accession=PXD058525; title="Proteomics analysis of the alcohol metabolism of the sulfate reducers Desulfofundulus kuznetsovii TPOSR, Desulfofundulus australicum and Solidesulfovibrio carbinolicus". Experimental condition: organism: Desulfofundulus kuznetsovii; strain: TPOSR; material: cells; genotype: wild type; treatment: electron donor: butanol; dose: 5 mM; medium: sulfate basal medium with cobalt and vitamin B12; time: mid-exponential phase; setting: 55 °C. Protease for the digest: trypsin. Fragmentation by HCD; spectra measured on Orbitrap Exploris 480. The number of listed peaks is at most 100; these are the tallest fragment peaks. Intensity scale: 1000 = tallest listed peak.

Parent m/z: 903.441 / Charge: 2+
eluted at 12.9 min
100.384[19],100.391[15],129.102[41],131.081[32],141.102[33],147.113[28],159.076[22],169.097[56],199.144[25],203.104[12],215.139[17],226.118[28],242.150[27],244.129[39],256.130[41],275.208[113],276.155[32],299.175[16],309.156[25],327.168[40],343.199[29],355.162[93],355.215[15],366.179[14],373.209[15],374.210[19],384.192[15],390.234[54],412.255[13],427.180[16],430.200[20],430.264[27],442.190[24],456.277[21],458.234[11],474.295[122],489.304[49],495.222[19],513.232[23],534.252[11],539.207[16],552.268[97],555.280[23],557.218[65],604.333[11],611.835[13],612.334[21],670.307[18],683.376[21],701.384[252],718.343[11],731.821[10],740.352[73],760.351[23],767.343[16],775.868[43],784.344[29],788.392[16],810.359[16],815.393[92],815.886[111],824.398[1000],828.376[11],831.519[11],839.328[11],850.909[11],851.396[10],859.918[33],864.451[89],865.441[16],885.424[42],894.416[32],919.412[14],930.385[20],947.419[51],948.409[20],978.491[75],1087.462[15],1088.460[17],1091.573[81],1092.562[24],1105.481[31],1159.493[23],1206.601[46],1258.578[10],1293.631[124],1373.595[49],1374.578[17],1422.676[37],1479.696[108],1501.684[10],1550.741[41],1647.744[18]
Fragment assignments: y1 +K = 147.113; y2 +K = 275.208; y3 +D = 390.234; y4 +V = 489.304; y5 +D = 604.333; y6 +P = 701.384; y7 +Y = 864.451; y8 +N = 978.491; y9 +L = 1091.573; y10 +D = 1206.601; y11 +S = 1293.631; y12 +E = 1422.676; y13 +G = 1479.696; y13²⁺ = 740.352; y14 +A = 1550.741; y14²⁺ = 775.868; y15²⁺ +P = 824.398; y16²⁺ +A = 859.918; b2 +SA = 159.076; b3 +P = 256.130; b4 +A = 327.168; b5 +G = 384.192; b6 +E = 513.232; b9 +SDL = 828.376; b11 +NY = 1105.481; y1-H2O = 129.102; y3-NH3 = 373.209; y6-H2O = 683.376; y15-H2O²⁺ = 815.393; y15-NH3²⁺ = 815.886; y16-H2O²⁺ = 850.909; y16-NH3²⁺ = 851.396; b4-H2O = 309.156; b5-H2O = 366.179; b6-H2O = 495.222; b9-H2O = 810.359; b11-H2O = 1087.462; b11-NH3 = 1088.460; a2 = 131.081; AP-CO internal = 141.102; AP internal = 169.097; PAG internal = 226.118; DK internal = 244.129; VDK internal = 343.199; PAGE internal = 355.162; PDVD internal = 427.180; PDVDK internal = 555.280; PAGESD internal = 557.218
Assignment: SAPAGESDLNYPDVDKK
Match confidence: fairly confident
Close rivals: none found
Molecular formula: C77H120N20O30; Intensity explained: 75%; Bonds covered: 16 of 16; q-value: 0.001; Residues the ladder does not order: none